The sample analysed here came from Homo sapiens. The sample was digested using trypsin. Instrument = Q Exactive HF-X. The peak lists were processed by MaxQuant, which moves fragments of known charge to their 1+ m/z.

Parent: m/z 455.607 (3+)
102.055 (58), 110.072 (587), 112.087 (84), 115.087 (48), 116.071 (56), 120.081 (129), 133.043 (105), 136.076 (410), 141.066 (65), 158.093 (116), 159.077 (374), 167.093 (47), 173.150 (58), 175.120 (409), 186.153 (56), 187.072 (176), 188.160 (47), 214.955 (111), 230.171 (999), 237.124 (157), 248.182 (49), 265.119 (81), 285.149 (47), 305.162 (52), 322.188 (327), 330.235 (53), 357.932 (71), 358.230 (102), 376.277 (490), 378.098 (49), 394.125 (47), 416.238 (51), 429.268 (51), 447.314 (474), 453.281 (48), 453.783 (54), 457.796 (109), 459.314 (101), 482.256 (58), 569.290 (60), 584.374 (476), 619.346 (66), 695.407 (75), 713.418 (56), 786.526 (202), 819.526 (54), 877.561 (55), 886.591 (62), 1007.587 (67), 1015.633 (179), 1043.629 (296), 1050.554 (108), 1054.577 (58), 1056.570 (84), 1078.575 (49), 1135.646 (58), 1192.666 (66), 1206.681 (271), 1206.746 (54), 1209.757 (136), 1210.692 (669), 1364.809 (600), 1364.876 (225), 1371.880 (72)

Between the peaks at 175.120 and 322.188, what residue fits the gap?
They sit 147.068 apart, and that matches phenylalanine (F) (residue mass 147.068).

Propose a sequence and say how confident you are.
#1 (tmt)-QAK(tmt)QEFR	0.99

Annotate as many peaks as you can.
230.171 (tag ion), 1364.809 (precursor), 175.120 (y1), 322.188 (y2), 1043.629 (b5), 786.526 (b3), 1015.633 (a5), 120.081 (imm(F)), 158.093 (y1-NH3), 457.796 (b4(2+)), 358.230 (b1), 112.087 (imm(R-NH3)), 1007.587 (y6), 102.055 (imm(E)), 330.235 (a1), 305.162 (y2-NH3), 429.268 (b2)

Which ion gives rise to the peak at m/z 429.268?
Peak at m/z 429.268, assigned b2: the first 2 residues (QA), charge 1+.

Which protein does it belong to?
Bromodomain adjacent to zinc finger domain protein 1A (BAZ1A, Q9NRL2), residues 643 to 649.